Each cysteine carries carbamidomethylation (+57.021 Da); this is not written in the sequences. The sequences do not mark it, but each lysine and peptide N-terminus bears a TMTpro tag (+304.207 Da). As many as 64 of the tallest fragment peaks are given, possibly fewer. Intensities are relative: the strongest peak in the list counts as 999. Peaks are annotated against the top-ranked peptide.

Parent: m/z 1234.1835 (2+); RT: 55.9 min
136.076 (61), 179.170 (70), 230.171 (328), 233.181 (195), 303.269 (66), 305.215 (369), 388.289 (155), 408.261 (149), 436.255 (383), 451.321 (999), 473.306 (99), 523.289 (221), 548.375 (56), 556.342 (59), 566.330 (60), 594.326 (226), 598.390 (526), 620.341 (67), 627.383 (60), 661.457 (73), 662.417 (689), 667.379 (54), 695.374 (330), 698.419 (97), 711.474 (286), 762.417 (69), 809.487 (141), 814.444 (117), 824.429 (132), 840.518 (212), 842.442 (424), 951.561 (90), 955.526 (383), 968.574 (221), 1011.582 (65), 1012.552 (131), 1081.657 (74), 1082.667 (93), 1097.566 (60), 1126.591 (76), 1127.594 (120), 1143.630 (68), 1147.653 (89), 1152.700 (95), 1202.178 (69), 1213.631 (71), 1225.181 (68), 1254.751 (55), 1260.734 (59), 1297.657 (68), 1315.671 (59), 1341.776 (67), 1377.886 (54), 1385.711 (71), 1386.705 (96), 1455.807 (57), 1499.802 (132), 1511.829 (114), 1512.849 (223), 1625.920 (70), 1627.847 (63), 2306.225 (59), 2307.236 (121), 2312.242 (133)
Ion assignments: nothing assigned
Candidates: no reliable match

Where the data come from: The sample originates from Homo sapiens. Experimental condition: material: cells; health: childhood B cell precursor acute lymphoblastic leukemia; extract: soluble protein after heat treatment; fraction: 56. The sample was digested using trypsin. The mass spectrometer used was Q Exactive HF, with HCD as the fragmentation method.